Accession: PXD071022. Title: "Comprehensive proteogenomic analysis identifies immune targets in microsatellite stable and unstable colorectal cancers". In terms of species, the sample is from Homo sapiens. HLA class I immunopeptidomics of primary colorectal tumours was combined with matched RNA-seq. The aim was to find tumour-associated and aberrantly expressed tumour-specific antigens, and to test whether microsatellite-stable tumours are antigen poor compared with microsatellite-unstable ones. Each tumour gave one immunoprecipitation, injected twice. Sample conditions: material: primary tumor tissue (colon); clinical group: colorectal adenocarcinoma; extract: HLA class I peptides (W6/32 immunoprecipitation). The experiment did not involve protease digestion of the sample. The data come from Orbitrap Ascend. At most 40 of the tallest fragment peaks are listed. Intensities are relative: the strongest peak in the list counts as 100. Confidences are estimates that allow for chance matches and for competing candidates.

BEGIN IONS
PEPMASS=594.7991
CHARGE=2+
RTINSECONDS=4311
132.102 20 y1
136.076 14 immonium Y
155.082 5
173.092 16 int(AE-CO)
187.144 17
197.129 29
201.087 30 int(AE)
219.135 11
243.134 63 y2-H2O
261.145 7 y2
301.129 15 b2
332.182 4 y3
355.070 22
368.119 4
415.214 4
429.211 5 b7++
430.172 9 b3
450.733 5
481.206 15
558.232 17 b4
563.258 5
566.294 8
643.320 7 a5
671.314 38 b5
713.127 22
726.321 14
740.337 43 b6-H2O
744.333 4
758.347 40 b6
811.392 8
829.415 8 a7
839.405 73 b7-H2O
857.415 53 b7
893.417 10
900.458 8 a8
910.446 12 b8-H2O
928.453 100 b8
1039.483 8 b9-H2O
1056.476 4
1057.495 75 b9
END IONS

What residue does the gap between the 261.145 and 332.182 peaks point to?
The observed gap, 71.037, agrees with the residue mass of alanine (A), 71.037.

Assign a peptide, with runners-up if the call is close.
YHEQLSVAEI [0.99]